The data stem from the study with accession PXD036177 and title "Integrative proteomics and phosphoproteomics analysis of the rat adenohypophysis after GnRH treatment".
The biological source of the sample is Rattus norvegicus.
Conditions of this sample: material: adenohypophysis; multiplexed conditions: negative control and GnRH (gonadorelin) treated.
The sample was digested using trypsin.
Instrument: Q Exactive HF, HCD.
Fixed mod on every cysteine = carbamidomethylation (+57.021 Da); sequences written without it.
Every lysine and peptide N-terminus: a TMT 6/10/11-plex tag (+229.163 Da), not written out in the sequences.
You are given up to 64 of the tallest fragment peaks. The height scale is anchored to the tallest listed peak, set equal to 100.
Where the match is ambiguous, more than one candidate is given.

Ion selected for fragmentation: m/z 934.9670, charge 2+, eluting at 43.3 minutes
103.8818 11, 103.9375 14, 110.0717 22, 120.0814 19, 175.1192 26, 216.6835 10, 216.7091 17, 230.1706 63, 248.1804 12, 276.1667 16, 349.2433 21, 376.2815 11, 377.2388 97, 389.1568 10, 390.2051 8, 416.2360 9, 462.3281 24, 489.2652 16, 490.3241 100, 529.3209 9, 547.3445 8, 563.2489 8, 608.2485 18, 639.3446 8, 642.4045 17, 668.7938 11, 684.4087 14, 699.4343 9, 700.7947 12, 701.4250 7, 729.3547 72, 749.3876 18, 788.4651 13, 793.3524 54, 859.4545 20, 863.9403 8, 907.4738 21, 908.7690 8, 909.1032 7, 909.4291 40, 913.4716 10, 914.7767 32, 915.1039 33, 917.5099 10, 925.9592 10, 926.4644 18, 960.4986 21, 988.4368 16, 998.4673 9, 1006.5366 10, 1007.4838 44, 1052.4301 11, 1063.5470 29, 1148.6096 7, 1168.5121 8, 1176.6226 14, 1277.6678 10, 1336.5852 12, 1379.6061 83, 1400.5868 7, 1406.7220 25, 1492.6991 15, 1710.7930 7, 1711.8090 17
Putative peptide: FLPNSGDSTLAMCAR, 0.90
Modified residues: only the fixed ones
Chemical formula: C76[13C]4H130N21[15N]O25S2
Precursor mass error: +3.8 ppm
Share of listed intensity explained: 42%
Backbone bonds with an ion: 5 of 14
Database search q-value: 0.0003
Observed mass: 1867.919 Da
Order taken from the database: P3-N4, S5-D7, S8-A14
Fragment ions: 120.0814 (immonium F), 175.1192 (y1), 230.1706 (cleaved tag), 349.2433 (a1), 377.2388 (b1), 389.1568 (y3-NH3), 462.3281 (a2), 490.3241 (b2), 701.4250 (b4), 909.4291 (y8), 925.9592 (p-H2O++), 926.4644 (p-H2O++ M+1), 960.4986 (b7), 1168.5121 (y11), 1379.6061 (y13), 1492.6991 (y14)